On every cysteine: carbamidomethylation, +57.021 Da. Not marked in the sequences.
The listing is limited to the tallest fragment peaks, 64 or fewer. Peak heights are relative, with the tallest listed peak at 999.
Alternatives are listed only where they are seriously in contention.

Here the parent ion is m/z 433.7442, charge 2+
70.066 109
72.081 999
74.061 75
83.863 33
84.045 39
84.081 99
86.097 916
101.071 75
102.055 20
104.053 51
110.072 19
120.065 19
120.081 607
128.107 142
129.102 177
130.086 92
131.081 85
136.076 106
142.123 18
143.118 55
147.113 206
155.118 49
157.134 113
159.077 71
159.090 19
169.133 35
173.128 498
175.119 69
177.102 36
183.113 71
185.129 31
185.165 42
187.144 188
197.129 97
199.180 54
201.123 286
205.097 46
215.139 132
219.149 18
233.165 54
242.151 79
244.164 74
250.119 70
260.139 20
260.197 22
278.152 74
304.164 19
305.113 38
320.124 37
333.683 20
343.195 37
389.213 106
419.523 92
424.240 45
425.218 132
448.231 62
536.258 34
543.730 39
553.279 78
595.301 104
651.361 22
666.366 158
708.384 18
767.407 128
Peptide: VTLQFMK (confidence 0.99)
Modified residues: none
Monoisotopic mass: 865.4732 Da
Mass error: +0.8 ppm
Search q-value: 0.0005
Protein: Serine/threonine-protein phosphatase 5 (PSYICH_LOCUS11045, A0A9P0D7Q7)
Protein positions: 176-182
Taxon: Psylliodes chrysocephalus
Residues the ladder does not order: none
Annotated peaks: 72.08 immonium V, 86.10 immonium L/I, 120.08 immonium F, 173.13 a2, 201.12 b2, 147.11 y1, 187.14 internal TL-CO, 129.10 y1-H2O, 666.37 y5, 425.22 y3, 215.14 internal TL, 767.41 y6, 84.08 immonium K-NH3, 197.13 internal TL-H2O, 130.09 y1-NH3, 242.15 internal LQ, 553.28 y4, 74.06 immonium T, 101.07 immonium Q, 278.15 y2, 183.11 b2-H2O, 104.05 immonium M, 84.05 immonium Q-NH3, 343.20 internal TLQ, 536.26 y4-NH3, 333.68 y5 2+

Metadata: The sample was taken from Psylliodes chrysocephalus. Sample details: material: whole body, adult females (pool of 4). The protease here was trypsin. Tandem mass spectra were obtained on Q Exactive by means of HCD fragmentation.